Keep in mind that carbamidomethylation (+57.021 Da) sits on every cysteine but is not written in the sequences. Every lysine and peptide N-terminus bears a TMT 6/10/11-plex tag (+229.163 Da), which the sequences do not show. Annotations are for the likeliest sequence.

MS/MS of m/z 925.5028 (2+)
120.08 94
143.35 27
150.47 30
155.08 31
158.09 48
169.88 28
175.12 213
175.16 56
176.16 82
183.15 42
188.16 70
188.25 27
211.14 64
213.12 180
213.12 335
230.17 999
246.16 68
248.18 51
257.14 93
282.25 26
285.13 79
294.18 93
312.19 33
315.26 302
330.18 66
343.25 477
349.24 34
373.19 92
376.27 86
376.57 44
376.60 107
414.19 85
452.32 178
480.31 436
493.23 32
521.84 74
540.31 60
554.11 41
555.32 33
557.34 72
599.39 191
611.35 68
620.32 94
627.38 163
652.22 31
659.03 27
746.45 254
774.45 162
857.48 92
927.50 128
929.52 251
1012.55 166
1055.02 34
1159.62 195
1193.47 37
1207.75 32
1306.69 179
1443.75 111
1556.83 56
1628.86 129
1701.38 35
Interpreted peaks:
| m/z | ion |
|---|---|
| 175.12 | y(1) +R |
| 246.16 | y(2) +A |
| 557.34 | y(5) +PLT |
| 929.52 | y(9) |
| 343.25 | b(1) +L |
| 480.31 | b(2) +H |
| 627.38 | b(3) +F |
| 774.45 | b(4) +F |
| 158.09 | y(1)-NH3 |
| 330.18 | y(3)-NH3 |
| 540.31 | y(5)-NH3 |
| 611.35 | y(6)-NH3 |
| 1012.55 | y(10)-CH4SO |
| 1159.62 | y(11)-CH4SO |
| 1306.69 | y(12)-CH4SO |
| 1443.75 | y(13)-CH4SO |
| 857.48 | b(5)-CH4SO |
| 315.26 | a(1) |
| 452.32 | a(2) |
| 599.39 | a(3) |
| 746.45 | a(4) |
| 294.18 | int. PLT-H2O |
| 312.19 | int. PLT |
| 373.19 | int. PGFA |
| 120.08 | immonium F |
| 230.17 | whole tag |
Peptide: LHFFM[Oxidation]PGFAPLTAR
Match probability: 0.99
Runners-up: nothing close
Mods: oxidation on M5
Elemental formula: C86[13C]4H133N20[15N]O19S
Theoretical neutral mass: 1848.9912 Da
Mass error: -0.1 ppm
Bond coverage: 8 of 13
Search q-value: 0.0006
Observed mass: 1848.991 Da
Order not fixed by the main ion series: P6-A9, P10-T12

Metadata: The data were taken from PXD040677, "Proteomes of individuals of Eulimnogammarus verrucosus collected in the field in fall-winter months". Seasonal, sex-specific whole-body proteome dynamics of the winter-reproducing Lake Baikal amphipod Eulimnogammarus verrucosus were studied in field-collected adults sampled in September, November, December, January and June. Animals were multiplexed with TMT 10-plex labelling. The protein sample was treated with trypsin for digestion. The instrument in this experiment was Q Exactive HF. Note that fragments of known charge are reported as if singly charged.